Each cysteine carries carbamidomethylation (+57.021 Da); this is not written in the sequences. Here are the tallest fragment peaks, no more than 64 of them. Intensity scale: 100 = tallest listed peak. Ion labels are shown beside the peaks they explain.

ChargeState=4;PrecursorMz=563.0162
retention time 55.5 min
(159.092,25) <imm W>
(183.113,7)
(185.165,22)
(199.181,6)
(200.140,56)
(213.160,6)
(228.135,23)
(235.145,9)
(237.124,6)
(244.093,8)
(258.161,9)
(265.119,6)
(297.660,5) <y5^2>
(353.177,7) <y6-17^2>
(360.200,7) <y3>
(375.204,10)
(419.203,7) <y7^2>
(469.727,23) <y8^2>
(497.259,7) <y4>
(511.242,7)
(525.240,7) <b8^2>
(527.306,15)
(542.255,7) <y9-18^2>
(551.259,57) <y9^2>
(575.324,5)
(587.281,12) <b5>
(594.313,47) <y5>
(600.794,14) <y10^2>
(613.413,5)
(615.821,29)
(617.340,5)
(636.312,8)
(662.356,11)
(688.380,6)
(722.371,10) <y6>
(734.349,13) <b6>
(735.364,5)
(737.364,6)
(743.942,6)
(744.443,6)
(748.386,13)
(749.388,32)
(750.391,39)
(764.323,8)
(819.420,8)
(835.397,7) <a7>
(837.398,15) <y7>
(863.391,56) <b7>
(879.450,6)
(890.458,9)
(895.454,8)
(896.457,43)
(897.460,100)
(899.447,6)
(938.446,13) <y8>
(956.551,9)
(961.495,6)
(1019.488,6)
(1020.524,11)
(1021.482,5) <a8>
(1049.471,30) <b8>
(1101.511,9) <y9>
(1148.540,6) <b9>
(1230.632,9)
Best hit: VSREDFEWVYTDQPHANR - 0.99
Molecular formula: C99H141N29O32; Bond coverage: 11 of 17; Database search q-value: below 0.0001; Species: Cricetulus griseus; Precursor neutral mass: 2248.036 Da

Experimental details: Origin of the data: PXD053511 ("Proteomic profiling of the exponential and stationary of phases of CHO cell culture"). The sample originates from Cricetulus griseus. Recorded for this sample: strain: CHO-K1GS (non-antibody producing); material: cell pellet; medium: CD FortiCHO with 4 mM L-glutamine; treatment: cycloheximide before harvest; dose: 100 µg/ml for 5 min; time: 96 h (exponential phase). The proteins had been digested by trypsin. MS instrument: Orbitrap Eclipse | fragmentation: HCD.